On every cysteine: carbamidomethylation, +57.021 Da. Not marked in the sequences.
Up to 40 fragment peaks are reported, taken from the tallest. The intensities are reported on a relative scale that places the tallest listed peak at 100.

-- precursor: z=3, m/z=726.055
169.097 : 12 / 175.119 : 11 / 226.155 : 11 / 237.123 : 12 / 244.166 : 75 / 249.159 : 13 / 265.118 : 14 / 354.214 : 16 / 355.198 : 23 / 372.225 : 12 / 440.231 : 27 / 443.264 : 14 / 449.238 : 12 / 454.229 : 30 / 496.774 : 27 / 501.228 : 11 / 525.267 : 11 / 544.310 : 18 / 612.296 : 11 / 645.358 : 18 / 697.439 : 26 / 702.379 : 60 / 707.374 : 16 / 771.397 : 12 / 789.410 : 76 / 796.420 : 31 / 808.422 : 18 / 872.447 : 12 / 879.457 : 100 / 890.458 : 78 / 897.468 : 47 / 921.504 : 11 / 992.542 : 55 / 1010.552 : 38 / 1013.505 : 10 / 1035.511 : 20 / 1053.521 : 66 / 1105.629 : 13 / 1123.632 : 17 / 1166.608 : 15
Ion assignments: 244.17 -> y2 +PK, 372.23 -> y3 +Q, 443.26 -> y4 +A, 544.31 -> y5 +T, 645.36 -> y6 +T, 702.38 -> y7 +G, 789.41 -> y8 +S, 890.46 -> y9 +T, 1053.52 -> y10 +Y, 1166.61 -> y11 +I, 169.10 -> b2 +AP, 525.27 -> b6, 612.30 -> b7 +S, 796.42 -> b9 +LA, 897.47 -> b10 +T, 1010.55 -> b11 +I, 1123.63 -> b12 +I, 226.16 -> y2-18, 354.21 -> y3-18, 355.20 -> y3-17, 771.40 -> y8-18, 872.45 -> y9-18, 1035.51 -> y10-18, 707.37 -> b8-18, 879.46 -> b10-18, 992.54 -> b11-18, 1105.63 -> b12-18, 237.12 -> int YT-28, 265.12 -> int YT, 454.23 -> int PLGAD
Sequences that fit:
1) APLGADSLATIIYTSGTTAQPK, 0.99
Calculated monoisotopic mass: 2175.1423 Da; Bond coverage: 15 of 21; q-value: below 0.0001; Source protein: Acyl-CoA synthetase (FRAAL5098, Q0RFK5); Position in protein: 173-194; Neutral mass: 2175.143 Da

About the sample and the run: Sample: Frankia alni ACN14a. The sample: strain: ACN14a. Proteins were subjected to digestion with trypsin. MS instrument: Q Exactive.